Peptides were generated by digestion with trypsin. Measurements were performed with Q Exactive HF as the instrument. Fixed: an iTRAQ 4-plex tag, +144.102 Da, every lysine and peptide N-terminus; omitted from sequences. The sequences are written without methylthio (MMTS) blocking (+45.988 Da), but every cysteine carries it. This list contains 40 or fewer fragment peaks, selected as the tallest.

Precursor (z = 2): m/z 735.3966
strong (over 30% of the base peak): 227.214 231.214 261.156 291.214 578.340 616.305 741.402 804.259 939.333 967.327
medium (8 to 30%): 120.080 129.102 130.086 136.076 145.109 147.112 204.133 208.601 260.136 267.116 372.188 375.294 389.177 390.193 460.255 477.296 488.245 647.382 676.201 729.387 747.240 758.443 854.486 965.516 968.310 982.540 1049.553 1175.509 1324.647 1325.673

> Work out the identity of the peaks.
y1 +K = 291.214; y2 +W = 477.296; y3 +T = 578.340; y4 +Y = 741.402; y5 +I = 854.486; y6 +Q = 982.540; b1 +D = 260.136; b2 +E = 389.177; b3 +V = 488.245; b4 +Q = 616.305; b5 +I = 729.387; y6-NH3 = 965.516; a3 = 460.255; imm Y = 136.076; whole tag = 145.109

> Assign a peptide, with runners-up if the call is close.
DEVQIYTWK (prob. 99%)

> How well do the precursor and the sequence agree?
We calculate m/z 735.3976, so the error is -1.3 ppm.